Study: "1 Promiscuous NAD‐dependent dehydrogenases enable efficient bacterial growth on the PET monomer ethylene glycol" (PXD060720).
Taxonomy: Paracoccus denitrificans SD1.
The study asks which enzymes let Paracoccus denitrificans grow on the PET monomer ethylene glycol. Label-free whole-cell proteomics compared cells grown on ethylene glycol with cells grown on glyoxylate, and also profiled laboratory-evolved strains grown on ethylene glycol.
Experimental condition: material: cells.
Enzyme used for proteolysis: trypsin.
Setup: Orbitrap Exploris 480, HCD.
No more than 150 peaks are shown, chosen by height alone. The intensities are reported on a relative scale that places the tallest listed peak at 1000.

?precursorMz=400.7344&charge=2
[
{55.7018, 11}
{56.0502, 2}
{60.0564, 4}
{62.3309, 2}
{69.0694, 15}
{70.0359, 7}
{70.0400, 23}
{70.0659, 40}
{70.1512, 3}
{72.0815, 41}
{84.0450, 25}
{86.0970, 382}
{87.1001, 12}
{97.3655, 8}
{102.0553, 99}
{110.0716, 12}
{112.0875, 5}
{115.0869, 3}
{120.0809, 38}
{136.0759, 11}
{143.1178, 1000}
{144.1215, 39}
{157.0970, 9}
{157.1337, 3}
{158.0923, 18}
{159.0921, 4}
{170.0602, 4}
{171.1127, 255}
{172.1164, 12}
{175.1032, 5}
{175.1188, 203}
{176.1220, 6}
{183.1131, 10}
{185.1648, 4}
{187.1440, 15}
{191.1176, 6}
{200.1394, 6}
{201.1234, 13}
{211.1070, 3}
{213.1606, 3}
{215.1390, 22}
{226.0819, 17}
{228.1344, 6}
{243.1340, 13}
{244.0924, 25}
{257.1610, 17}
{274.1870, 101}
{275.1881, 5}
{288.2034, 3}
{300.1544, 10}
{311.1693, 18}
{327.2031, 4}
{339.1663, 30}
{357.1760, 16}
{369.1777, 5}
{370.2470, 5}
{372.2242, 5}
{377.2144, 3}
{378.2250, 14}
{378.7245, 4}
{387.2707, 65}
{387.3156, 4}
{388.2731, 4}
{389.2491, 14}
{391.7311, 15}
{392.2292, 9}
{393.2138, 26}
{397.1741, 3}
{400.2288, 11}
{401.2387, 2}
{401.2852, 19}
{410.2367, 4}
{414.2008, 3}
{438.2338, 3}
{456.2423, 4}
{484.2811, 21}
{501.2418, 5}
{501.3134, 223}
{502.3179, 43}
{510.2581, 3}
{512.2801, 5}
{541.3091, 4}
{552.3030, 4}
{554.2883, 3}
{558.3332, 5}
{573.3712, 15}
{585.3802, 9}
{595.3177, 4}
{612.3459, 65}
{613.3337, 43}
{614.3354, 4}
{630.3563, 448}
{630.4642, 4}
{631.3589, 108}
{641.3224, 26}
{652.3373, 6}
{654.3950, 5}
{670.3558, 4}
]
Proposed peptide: GLENLVR
Estimated confidence: confident, 99%
Formula: C34H61N11O11; Calculated mass: 799.4552 Da; Precursor error: -1.2 ppm; Intensity explained: 87%; Backbone bonds with an ion: 6 of 6; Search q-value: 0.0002; Observed mass: 799.454 Da; Residues whose order the peaks leave open: none
Annotation: 175.1188: y1+ +R | 274.1870: y2+ +V | 387.2707: y3+ +L | 501.3134: y4+ +N | 630.3563: y5+ +E | 372.2242: y6++ +L | 171.1127: b2+ +GL | 300.1544: b3+ +E | 414.2008: b4+ +N | 158.0923: y1-NH3+ | 257.1610: y2-NH3+ | 370.2470: y3-NH3+ | 612.3459: y5-H2O+ | 613.3337: y5-NH3+ | 397.1741: b4-NH3+ | 510.2581: b5-NH3+ | 143.1178: a2+ | 391.7311: precursor-H2O++ | 185.1648: int. LV-CO | 200.1394: int. NL-CO | 213.1606: int. LV | 215.1390: int. LE-CO | 226.0819: int. EN-H2O | 228.1344: int. NL | 243.1340: int. LE | 244.0924: int. EN | 327.2031: int. NLV | 339.1663: int. LEN-H2O | 357.1760: int. LEN | 456.2423: int. ENLV | 72.0815: imm(V) | 84.0450: imm(E-H2O) | 86.0970: imm(L/I) | 102.0553: imm(E) | 112.0875: imm(R-NH3) | 87.1001: imm(L/I) 13C | 144.1215: a2+ 13C | 172.1164: b2+ 13C | 176.1220: y1+ 13C | 275.1881: y2+ 13C | 388.2731: y3+ 13C | 392.2292: precursor-H2O++ 13C | 502.3179: y4+ 13C | 614.3354: y5-NH3+ 13C | 631.3589: y5+ 13C